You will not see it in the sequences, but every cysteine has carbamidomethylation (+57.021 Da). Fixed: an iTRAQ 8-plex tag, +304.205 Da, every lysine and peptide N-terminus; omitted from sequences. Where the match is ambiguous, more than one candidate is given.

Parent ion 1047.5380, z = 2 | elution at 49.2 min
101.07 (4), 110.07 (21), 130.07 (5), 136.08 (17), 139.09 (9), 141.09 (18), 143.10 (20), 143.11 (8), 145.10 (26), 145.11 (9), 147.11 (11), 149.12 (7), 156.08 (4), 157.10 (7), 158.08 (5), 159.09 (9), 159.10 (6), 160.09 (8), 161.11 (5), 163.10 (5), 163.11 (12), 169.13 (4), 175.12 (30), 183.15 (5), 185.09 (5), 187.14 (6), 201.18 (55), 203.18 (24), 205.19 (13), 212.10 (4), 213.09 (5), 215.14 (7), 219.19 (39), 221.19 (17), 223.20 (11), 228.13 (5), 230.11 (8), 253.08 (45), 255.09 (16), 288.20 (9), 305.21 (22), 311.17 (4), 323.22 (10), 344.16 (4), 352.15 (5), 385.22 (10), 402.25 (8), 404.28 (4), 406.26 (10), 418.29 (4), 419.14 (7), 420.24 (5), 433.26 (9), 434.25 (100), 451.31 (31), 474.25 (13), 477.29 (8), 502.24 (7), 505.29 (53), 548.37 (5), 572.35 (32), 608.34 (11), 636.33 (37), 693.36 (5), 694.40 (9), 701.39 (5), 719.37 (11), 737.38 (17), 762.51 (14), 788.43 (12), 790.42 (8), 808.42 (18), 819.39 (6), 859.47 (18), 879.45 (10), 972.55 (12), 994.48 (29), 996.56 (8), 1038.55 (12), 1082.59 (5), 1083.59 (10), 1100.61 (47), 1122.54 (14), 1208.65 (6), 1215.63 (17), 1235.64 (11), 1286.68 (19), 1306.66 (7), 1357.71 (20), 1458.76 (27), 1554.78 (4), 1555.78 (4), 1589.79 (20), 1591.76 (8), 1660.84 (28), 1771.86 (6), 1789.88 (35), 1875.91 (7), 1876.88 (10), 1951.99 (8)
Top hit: EAMTAADQLASEGINLR
Confidence: confident
PTMs: only the fixed ones | Chemical formula: C80[13C]7H148N25[15N]O31S | Precursor mass error: -5.5 ppm | Matched intensity: 51% | Taxon: Penaeus vannamei | Order not fixed by the main ion series: G13-I14
Labelled peaks:
101.07 → imm(Q)
175.12 → y1
228.13 → int IN
288.20 → y2
385.22 → y3-NH3
402.25 → y3
406.26 → a1
434.25 → b1
477.29 → a2
505.29 → b2
572.35 → y5
608.34 → a3
636.33 → b3
701.39 → y6
719.37 → b4-H2O
737.38 → b4
788.43 → y7
790.42 → b5-H2O
808.42 → b5
859.47 → y8
879.45 → b6
972.55 → y9
994.48 → b7
1038.55 → p-H2O^2
1082.59 → y10-H2O
1083.59 → y10-NH3
1100.61 → y10
1122.54 → b8
1215.63 → y11
1235.64 → b9
1286.68 → y12
1306.66 → b10
1357.71 → y13
1458.76 → y14
1589.79 → y15
1660.84 → y16
1789.88 → b15-NH3

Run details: Sample source (organism): Penaeus vannamei. Recorded for this sample: material: hepatopancreas; treatment: white spot syndrome virus infection; time: 12 h post infection. Proteolysis was carried out with trypsin. The data come from Q Exactive HF.